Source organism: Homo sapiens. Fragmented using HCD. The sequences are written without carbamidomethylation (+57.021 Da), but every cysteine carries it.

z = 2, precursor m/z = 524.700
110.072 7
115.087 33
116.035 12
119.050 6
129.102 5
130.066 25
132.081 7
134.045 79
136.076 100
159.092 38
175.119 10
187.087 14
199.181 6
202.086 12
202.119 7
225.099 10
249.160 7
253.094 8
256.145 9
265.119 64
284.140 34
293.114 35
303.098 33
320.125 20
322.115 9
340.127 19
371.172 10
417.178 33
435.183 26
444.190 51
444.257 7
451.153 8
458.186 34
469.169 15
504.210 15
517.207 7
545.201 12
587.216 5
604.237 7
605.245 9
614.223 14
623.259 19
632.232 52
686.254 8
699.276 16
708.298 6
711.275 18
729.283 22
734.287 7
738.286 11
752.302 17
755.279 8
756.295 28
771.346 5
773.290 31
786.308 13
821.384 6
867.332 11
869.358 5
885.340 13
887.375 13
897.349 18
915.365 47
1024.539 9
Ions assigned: {"imm(H)": 110.072, "y(1)-H2O": 116.035, "y(1)": 134.045, "imm(Y)": 136.076, "imm(W)": 159.092, "HS internal": 225.099, "DH internal": 253.094, "PW-CO internal": 256.145, "a(2)": 265.119, "PW internal": 284.140, "b(2)": 293.114, "y(2)": 320.125, "DHS-H2O internal": 322.115, "DHS internal": 340.127, "SPW internal": 371.172, "y(3)": 417.178, "b(7)^2+": 458.186, "EDHS internal": 469.169, "y(4)": 504.210, "a(4)": 517.207, "b(4)": 545.201, "a(5)": 604.237, "b(5)-H2O": 614.223, "y(5)-H2O": 623.259, "b(5)": 632.232, "b(6)-H2O": 711.275, "b(6)": 729.283, "y(6)-H2O": 738.286, "y(6)": 756.295, "y(7)-H2O": 867.332, "y(7)": 885.340, "a(7)": 887.375, "b(7)-H2O": 897.349, "b(7)": 915.365}
Best hit: YEDHSPWD (90%)
PTMs: none
Theoretical neutral mass: 1047.3934 Da
Intensity explained: 68%
Bond coverage: 6 of 7
From protein: Oxysterol-binding protein-related protein 5 (OSBPL5, Q9H0X9)
Order not shown by the fragments: D3-H4